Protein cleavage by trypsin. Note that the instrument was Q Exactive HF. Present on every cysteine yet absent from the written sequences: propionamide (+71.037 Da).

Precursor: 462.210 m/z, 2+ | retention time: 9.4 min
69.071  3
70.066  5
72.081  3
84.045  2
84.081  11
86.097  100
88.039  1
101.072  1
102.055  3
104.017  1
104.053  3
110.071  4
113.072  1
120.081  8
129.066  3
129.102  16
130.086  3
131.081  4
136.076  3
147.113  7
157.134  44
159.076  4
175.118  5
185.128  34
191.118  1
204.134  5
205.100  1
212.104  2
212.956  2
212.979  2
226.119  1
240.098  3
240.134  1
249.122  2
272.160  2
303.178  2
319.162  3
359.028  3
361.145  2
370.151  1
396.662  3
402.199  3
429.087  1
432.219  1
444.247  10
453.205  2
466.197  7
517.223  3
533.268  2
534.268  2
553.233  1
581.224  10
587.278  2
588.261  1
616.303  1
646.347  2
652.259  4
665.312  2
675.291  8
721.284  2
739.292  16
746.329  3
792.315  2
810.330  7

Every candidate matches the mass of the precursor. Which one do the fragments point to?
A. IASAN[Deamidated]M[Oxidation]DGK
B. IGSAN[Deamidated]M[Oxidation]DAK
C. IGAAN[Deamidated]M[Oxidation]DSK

Choice A (IASAN[Deamidated]M[Oxidation]DGK). The b and y ions that match come to 11 for A, 2 for B and 2 for C.

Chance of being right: 99%
Annotated peaks: {"84.081": "Imm-K-17", "86.097": "Imm-L/I", "88.039": "Imm-D", "104.053": "Imm-M", "129.102": "y1-18", "130.086": "y1-17", "131.081": "int AS-28", "147.113": "y1", "157.134": "a2", "159.076": "int AS", "185.128": "b2", "204.134": "y2", "272.160": "b3", "319.162": "y3", "361.145": "y7-18^2", "370.151": "y7^2", "396.662": "y8-18^2", "402.199": "y4-64", "453.205": "p-18^2", "466.197": "y4", "517.223": "y5-64", "581.224": "y5", "588.261": "y6-64", "652.259": "y6", "675.291": "y7-64", "721.284": "y7-18", "739.292": "y7", "746.329": "y8-64", "792.315": "y8-18", "810.330": "y8"}